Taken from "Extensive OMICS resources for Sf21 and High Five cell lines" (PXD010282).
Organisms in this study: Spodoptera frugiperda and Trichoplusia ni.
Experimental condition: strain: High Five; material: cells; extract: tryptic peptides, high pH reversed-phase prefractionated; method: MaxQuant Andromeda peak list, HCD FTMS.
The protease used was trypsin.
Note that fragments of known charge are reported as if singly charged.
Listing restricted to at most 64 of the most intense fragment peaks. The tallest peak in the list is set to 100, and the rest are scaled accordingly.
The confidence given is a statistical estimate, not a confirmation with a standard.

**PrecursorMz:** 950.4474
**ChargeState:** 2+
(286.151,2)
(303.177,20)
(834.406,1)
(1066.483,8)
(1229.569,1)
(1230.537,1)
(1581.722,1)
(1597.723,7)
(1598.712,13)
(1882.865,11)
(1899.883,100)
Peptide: REEEVFFEYPVGDQR
Match confidence: 90%
Modifications: none | Chemical formula: C85H122N22O28 | Share of listed intensity explained: 83% | Bond coverage: 3 of 14 | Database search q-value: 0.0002 | Organism: Trichoplusia ni | Neutral mass: 1898.880 Da | Order not shown by the fragments: R1-E2, E3-E8, Y9-D13, Q14-R15
Annotation:
m/z 286.151: b2
m/z 303.177: y2
m/z 834.406: y7
m/z 1066.483: b8
m/z 1597.723: b13
m/z 1899.883: precursor